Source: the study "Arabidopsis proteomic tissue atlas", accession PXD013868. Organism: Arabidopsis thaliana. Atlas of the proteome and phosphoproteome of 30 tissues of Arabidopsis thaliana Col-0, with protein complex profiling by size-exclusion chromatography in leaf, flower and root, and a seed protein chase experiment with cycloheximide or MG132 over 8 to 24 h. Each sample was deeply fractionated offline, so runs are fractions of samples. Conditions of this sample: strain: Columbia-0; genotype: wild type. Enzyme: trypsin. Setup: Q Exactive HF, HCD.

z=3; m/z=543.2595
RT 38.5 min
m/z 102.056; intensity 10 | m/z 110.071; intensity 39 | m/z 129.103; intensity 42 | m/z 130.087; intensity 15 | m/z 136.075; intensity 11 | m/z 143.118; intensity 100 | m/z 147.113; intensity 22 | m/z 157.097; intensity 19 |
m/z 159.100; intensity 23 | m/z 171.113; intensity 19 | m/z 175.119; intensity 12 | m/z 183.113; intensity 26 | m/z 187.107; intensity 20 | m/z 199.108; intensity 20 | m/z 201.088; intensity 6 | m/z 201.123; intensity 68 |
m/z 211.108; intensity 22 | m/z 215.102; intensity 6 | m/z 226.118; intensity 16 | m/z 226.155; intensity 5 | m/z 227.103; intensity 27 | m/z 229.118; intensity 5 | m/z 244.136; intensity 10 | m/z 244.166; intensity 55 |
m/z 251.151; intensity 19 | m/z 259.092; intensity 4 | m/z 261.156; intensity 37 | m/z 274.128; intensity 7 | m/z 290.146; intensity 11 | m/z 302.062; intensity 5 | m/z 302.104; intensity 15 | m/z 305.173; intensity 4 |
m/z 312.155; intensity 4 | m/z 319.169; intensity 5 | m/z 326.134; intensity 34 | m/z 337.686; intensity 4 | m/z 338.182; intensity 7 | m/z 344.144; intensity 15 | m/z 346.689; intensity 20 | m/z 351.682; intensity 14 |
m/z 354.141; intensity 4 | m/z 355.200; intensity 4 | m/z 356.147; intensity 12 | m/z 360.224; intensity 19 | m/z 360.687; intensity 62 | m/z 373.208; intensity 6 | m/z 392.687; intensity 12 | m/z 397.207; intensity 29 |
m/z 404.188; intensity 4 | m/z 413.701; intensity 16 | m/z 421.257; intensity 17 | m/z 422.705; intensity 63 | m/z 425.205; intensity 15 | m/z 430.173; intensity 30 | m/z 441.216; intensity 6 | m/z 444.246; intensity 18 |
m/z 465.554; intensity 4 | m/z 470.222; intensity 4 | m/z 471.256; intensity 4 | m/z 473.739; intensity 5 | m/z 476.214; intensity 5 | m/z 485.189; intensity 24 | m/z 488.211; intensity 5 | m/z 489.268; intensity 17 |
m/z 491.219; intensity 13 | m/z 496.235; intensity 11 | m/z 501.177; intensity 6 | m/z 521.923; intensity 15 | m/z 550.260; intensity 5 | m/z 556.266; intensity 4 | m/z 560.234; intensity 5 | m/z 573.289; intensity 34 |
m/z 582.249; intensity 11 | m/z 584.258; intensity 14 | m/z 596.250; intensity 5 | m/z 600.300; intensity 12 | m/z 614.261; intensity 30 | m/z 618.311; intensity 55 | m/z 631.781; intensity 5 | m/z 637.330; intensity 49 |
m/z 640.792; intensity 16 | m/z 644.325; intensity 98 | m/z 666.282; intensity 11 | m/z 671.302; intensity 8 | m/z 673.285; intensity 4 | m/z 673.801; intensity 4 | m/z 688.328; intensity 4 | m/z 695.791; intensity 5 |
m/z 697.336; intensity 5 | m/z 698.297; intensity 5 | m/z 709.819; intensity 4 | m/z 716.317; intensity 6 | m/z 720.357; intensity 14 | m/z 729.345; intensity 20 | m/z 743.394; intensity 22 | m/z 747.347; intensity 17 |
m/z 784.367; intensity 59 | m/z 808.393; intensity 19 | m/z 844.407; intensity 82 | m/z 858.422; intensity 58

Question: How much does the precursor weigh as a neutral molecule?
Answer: 1626.757 Da = 3 × (m/z − 1.00728).

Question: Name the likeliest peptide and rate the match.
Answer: GIIHSEM[Oxidation]PEEEVNK
ID confidence: very high, 99%

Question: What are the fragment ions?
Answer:
147.113 y1
261.156 y2
360.224 y3
489.268 y4
618.311 y5
747.347 y6
844.407 y7
422.705 y7 2+
171.113 b2
421.257 b4
637.330 b6
319.169 b6 2+
784.367 b7
392.687 b7 2+
441.216 b8 2+
129.103 y1-H2O
130.087 y1-NH3
471.256 y4-H2O
600.300 y5-H2O
413.701 y7-H2O 2+
143.118 a2
521.923 precursor-CH4SO 3+
338.182 internal-IHS
354.141 internal-HSE
356.147 internal-PEE
485.189 internal-PEEE
501.177 internal-HSEM[Oxidation]
584.258 internal-PEEEV
698.297 internal-PEEEVN
102.056 immonium E
110.071 immonium H
Probably co-isolated: EVDVAEAEPK (2+), giving b2 229.118, y2 244.166, b3 344.144, y3 373.208, y4 444.246, y5 573.289, y6 644.325, y7 743.394, y8 858.422